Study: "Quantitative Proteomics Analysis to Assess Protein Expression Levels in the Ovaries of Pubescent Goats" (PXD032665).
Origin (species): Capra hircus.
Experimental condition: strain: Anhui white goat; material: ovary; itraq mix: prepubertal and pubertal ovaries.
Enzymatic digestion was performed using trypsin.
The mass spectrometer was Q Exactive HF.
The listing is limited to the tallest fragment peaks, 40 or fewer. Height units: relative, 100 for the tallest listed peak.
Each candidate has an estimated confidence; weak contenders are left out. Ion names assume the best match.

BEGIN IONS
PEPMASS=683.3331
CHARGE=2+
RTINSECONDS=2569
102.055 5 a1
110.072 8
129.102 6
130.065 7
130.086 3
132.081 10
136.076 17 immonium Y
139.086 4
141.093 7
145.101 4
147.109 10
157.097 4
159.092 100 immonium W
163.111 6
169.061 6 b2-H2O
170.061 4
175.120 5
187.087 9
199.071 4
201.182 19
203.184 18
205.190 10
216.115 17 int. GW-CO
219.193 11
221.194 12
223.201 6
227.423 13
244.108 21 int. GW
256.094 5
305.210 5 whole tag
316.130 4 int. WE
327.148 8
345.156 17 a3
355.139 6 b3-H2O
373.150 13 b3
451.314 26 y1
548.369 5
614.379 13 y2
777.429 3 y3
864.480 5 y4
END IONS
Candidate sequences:
  (ac)-SGWESYYK(itraq8) (confidence 0.99)
Calculated mass: 1364.6555 Da; Bonds covered: 5 of 7; From protein: X-ray repair cross-complementing protein 6 (XRCC6, A0A8C2P7H1); Stretches of unproven order: S1-W3